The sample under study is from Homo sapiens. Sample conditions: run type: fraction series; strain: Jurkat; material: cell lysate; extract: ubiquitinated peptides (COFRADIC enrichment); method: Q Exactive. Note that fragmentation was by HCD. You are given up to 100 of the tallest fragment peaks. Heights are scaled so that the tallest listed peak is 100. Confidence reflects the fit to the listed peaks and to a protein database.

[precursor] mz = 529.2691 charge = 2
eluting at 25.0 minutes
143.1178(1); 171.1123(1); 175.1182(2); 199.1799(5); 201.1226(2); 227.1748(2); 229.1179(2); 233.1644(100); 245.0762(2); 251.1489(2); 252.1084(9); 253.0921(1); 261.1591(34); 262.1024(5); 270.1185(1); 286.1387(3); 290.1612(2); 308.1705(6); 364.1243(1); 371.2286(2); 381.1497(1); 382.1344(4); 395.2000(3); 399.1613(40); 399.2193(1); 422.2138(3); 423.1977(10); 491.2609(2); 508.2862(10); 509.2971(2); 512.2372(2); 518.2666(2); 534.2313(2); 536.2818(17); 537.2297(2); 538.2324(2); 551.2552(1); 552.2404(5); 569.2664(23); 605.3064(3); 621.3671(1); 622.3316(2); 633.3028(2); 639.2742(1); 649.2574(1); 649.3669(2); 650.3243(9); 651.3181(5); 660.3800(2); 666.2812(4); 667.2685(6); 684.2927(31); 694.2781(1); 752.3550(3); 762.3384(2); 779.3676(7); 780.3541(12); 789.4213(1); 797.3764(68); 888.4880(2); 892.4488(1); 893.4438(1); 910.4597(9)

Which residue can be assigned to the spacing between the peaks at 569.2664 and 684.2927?
Here the gap is 115.0263, a match for aspartate (D) with its residue mass of 115.0269.

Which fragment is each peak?
143.1178 -> int. GL-CO, 171.1123 -> int. GL, 199.1799 -> int. LL-CO, 201.1226 -> int. LD-CO, 227.1748 -> int. LL, 229.1179 -> int. LD, 233.1644 -> a2, 245.0762 -> y2-NH3, 251.1489 -> int. LH, 252.1084 -> int. HN, 261.1591 -> b2, 262.1024 -> y2, 286.1387 -> int. LDG, 308.1705 -> int. GLH, 381.1497 -> y3-H2O, 382.1344 -> y3-NH3, 399.1613 -> y3, 399.2193 -> int. LLDG, 422.2138 -> int. GLHN, 423.1977 -> int. DGLH, 551.2552 -> y5-H2O, 552.2404 -> y5-NH3, 569.2664 -> y5, 666.2812 -> y6-H2O, 667.2685 -> y6-NH3, 684.2927 -> y6, 779.3676 -> y7-H2O, 780.3541 -> y7-NH3, 797.3764 -> y7, 892.4488 -> y8-H2O, 893.4438 -> b8-NH3, 910.4597 -> y8

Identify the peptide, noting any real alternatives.
  FLLDGLHNE [0.99]